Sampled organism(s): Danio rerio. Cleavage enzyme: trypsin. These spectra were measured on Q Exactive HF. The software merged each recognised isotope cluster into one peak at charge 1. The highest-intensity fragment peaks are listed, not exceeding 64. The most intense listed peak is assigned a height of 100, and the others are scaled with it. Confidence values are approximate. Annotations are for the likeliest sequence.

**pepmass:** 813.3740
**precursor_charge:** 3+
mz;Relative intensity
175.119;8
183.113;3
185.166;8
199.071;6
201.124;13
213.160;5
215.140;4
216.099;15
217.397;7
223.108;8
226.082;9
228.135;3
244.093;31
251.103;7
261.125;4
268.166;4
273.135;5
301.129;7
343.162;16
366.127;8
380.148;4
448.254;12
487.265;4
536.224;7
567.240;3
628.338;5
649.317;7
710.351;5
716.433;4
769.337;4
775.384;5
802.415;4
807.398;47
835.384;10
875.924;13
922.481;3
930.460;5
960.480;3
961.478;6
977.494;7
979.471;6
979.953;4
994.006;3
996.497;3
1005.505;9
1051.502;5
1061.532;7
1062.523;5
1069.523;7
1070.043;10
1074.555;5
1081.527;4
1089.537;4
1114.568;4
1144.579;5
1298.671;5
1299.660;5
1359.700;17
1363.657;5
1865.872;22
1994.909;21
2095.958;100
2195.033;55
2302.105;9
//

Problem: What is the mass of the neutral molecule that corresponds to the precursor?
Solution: In daltons, 2437.100, from (m/z − 1.00728) × 3.

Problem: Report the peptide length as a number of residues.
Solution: 21 amino acid residues.

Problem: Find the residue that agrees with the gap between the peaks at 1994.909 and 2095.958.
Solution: Gap of 101.049 observed, consistent with residue mass 101.048 for threonine (T).

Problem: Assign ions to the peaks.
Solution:
* 175.119 = y1
* 448.254 = y4
* 710.351 = y6
* 807.398 = y7
* 977.494 = y9
* 1074.555 = y10
* 1359.700 = y12
* 875.924 = y15^2
* 1865.872 = y16
* 1994.909 = y17
* 2095.958 = y18
* 2195.033 = y19
* 244.093 = b2
* 343.162 = b3
* 273.135 = y5-H2O^2
* 960.480 = y9-NH3
* 226.082 = b2-H2O
* 216.099 = a2
* 183.113 = int(VT-H2O)
* 201.124 = int(VT)
* 268.166 = int(PGL)

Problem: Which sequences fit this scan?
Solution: NEVTEDFEDREPGLPFDSVSR, 0.99